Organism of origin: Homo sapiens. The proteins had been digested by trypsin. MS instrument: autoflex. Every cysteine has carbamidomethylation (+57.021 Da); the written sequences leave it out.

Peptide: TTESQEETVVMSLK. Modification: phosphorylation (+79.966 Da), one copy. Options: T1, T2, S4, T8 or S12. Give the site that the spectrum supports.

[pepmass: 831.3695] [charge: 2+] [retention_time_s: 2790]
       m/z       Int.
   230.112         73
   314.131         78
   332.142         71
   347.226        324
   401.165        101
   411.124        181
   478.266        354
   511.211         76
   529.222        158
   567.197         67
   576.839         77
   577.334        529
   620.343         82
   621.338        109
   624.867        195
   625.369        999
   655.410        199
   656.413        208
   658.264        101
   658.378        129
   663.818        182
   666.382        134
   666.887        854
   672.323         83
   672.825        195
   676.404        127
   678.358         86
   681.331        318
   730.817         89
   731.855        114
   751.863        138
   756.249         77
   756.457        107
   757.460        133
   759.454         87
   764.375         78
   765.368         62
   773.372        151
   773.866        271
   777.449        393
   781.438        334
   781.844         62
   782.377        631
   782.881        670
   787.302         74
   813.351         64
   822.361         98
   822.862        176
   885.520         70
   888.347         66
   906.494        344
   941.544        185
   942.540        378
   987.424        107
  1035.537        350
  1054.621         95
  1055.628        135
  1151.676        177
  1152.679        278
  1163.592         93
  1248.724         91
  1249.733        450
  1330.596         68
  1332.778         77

The residue carrying it is S4: TTES[Phospho]QEETVVMSLK. S4 accounts for b3 at 332.142 and y11 at 1330.596, which T2 cannot do. ion(s): b3 at 332.142 and y11 at 1330.596 | fits: S4 | does not fit: T1. A modification at S4 accounts for y7 at 777.449, y8 at 906.494 and y9 at 1035.537, whereas one at T8 does not.

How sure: 0.99
Marked peaks: b3-H2O 314.131; b3 332.142; y3 347.226; b4-H3PO4 401.165; y4 478.266; b5-H3PO4 529.222; y5 577.334; b6-H3PO4 658.264; y6 676.404; y12-H3PO4²⁺ 681.331; y13-H3PO4²⁺ 731.855; b6 756.249; y7 777.449; precursor-H3PO4²⁺ 782.377; precursor-H3PO4²⁺ iso1 782.881; b7-H3PO4 787.302; precursor-H2O²⁺ 822.361; precursor-NH3²⁺ 822.862; b8-H3PO4 888.347; y8 906.494; b9-H3PO4 987.424; y9 1035.537; y10 1163.592; y11 1330.596